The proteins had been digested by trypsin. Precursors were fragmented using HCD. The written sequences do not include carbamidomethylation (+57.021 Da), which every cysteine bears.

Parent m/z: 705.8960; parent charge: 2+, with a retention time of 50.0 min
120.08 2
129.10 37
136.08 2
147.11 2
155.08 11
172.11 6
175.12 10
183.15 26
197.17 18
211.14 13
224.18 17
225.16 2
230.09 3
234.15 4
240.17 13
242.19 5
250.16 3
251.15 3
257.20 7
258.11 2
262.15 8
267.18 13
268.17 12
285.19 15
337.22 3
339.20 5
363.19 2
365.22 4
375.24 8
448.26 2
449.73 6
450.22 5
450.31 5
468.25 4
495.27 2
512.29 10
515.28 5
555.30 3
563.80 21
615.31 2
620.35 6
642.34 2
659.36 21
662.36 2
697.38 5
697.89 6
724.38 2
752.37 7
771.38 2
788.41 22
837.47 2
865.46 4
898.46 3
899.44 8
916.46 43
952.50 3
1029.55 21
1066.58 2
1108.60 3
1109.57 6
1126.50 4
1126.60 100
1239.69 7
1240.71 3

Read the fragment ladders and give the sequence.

The neutral mass of the precursor (m/z 705.8960, 2+) is 1409.777 Da.

y fragments, read from the C-terminus, starting with one water and one proton (19.018):
y1 175.12: +156.10 = R
y2 262.15: +87.03 = S
y3 375.24: +113.09 = L/I
y4 512.29: +137.05 = H
y5 659.36: +147.07 = F
y6 788.41: +129.05 = E
y7 916.46: +128.05 = Q
y8 1029.55: +113.09 = L/I
y9 1126.60: +97.05 = P
y10 1239.69: +113.09 = L/I
Subtracting the last y ion from MH+: 171.09 = K with the terminal +43.01

b-ion ladder, read starting at the N-terminus, from a single proton (1.007):
b1 172.11: +171.10 = K with the terminal +43.01
b2 285.19: +113.08 = L/I

This spectrum was matched to [+43.0058]-KLPIQEFHLSR, which has a computed mass of 1409.778 Da. Caveat: nothing in these steps tells L from I.

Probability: 99%
Peak annotations: 175.12 = y1, 262.15 = y2, 375.24 = y3, 512.29 = y4, 659.36 = y5, 788.41 = y6, 916.46 = y7, 1029.55 = y8, 515.28 = y8++, 1126.60 = y9, 563.80 = y9++, 1239.69 = y10, 620.35 = y10++, 172.11 = b1, 285.19 = b2, 495.27 = y4-NH3, 642.34 = y5-NH3, 771.38 = y6-NH3, 899.44 = y7-NH3, 449.73 = y7-H2O++, 450.22 = y7-NH3++, 1109.57 = y9-NH3, 555.30 = y9-NH3++, 267.18 = b2-H2O, 268.17 = b2-NH3, 365.22 = b3-NH3, 257.20 = a2, 697.38 = parent-NH3++, 183.15 = LP-CO internal, 211.14 = LP internal, 251.15 = HL internal, 258.11 = QE internal, 339.20 = PIQ internal, 468.25 = PIQE internal, 615.31 = PIQEF internal, 752.37 = PIQEFH internal, 120.08 = F immonium, 697.89 = parent-NH3++ isotope